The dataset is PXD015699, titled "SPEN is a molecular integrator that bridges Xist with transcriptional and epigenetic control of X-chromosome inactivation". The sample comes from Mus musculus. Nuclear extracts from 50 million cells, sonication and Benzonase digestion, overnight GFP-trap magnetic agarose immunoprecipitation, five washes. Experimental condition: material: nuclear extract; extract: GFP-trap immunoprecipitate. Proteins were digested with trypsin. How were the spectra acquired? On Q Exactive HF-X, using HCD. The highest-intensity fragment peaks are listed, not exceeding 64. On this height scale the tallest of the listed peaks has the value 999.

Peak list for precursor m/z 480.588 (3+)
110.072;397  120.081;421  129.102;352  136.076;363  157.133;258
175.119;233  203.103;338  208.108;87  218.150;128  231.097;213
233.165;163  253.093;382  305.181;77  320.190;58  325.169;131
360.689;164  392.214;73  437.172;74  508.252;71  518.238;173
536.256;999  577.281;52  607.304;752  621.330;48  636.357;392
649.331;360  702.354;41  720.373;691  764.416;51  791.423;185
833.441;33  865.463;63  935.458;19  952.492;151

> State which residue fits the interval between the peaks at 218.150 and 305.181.
The gap is 87.031, which matches serine (S), residue mass 87.032.

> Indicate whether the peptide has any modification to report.
None.

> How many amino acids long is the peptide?
Number of residues: 15.

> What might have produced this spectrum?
{"HDPSVIAIAGSSSAK": "very high"}

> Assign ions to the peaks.
536.256 (b5), 607.304 (y7), 720.373 (b7), 110.072 (immonium H), 253.093 (b2), 649.331 (b6), 129.102 (y1-H2O), 791.423 (y9), 518.238 (b5-H2O), 360.689 (b7^2), 325.169 (b6^2), 218.150 (y2), 305.181 (y3), 437.172 (b4), 392.214 (y4), 508.252 (a5), 702.354 (b7-H2O), 833.441 (b8)
Likely co-fragmented peptide: TEFLSTQPHNLR [z=3] - 175.119 (y1), 231.097 (b2), 636.357 (y5), 764.416 (y6), 865.463 (y7), 952.492 (y8)